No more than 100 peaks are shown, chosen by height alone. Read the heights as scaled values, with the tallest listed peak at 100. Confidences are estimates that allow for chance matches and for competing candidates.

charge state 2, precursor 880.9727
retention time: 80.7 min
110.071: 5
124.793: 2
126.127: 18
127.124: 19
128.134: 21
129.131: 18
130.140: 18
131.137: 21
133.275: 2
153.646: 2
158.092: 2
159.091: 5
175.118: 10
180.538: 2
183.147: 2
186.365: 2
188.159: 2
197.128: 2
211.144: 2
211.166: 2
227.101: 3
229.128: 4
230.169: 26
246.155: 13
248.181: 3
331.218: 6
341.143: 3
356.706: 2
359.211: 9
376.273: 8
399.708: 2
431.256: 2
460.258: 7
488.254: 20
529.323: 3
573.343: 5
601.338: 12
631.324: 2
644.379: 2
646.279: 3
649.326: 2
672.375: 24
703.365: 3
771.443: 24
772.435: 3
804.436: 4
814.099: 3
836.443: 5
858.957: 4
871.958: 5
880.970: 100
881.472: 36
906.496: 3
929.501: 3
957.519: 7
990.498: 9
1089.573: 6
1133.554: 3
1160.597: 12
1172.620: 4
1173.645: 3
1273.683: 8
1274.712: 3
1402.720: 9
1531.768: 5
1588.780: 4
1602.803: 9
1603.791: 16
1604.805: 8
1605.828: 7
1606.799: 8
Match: [TMT6plex]-EEIAVWTNLTEAR
Reliability: 0.99
Calculated mass: 1759.9308 Da
Mass error: +0.1 ppm
Order not fixed by the main ion series: L9-E11
Peak identities: precursor^2 880.970 | precursor^2 13C 881.472 | tag ion 230.169 | b4 672.375 | b5 771.443 | reporter ion 131.137 | reporter ion 128.134 | b2 488.254 | reporter ion 127.124 | reporter ion 130.140 | reporter ion 126.127 | reporter ion 129.131 | y2 246.155 | b3 601.338 | y10 1160.597 | y1 175.118 | y12 1402.720 | y8 990.498 | b1 359.211 | y11 1273.683 | b6 957.519 | a2 460.258 | y9 1089.573 | a1 331.218 | precursor-H2O^2 871.958 | a3 573.343 | imm W 159.091 | b8 1172.620 | y2-NH3 229.128 | y6 703.365 | a4 644.379 | y1-NH3 158.092

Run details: The study's record names Homo sapiens and Mus musculus. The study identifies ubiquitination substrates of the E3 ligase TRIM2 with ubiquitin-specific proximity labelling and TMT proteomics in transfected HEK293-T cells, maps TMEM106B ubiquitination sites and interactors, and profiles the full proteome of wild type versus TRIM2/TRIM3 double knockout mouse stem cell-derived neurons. Sample details: method: TMT isobaric labelling, high pH reversed-phase fractionation, nanoLC-MS/MS DDA; fraction: fraction 11. Cleavage enzyme: trypsin. Tandem mass spectra were obtained by HCD.